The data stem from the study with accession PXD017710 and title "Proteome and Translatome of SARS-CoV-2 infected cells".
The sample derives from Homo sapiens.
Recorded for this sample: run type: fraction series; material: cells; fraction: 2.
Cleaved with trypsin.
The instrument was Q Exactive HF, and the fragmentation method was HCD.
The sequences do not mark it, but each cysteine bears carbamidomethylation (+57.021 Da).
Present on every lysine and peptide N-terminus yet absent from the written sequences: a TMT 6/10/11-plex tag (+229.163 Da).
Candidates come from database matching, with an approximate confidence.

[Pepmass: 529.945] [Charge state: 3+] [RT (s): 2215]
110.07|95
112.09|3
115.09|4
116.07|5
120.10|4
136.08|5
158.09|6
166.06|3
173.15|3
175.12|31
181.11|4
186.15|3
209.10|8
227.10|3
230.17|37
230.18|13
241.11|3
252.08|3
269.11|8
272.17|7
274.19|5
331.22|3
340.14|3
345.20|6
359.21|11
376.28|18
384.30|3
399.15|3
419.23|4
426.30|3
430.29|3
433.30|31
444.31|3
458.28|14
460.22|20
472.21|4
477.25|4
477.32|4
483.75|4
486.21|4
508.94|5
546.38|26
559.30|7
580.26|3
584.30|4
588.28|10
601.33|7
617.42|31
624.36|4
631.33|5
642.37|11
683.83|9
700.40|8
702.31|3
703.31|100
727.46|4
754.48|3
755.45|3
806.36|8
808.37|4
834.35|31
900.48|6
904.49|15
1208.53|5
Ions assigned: 376.28 = y1 | 433.30 = y2 | 546.38 = y3 | 617.42 = y4 | 754.48 = y5 | 345.20 = b1 | 460.22 = b2 | 588.28 = b3 | 703.31 = b4 | 834.35 = b5 | 486.21 = b6^2 | 806.36 = a5 | 181.11 = internal HA-28 | 209.10 = internal HA | 241.11 = internal MH-28 | 269.11 = internal MH | 340.14 = internal MHA | 110.07 = Imm-H | 230.17 = tag ion
What it could be:
1. DDQDMHALGK, probability 0.99
Modified residues: only the fixed ones
Formula: C61[13C]8H112N16[15N]2O22S
Theoretical neutral mass: 1586.8128 Da
Bond coverage: 9 of 9
Taxon: Homo sapiens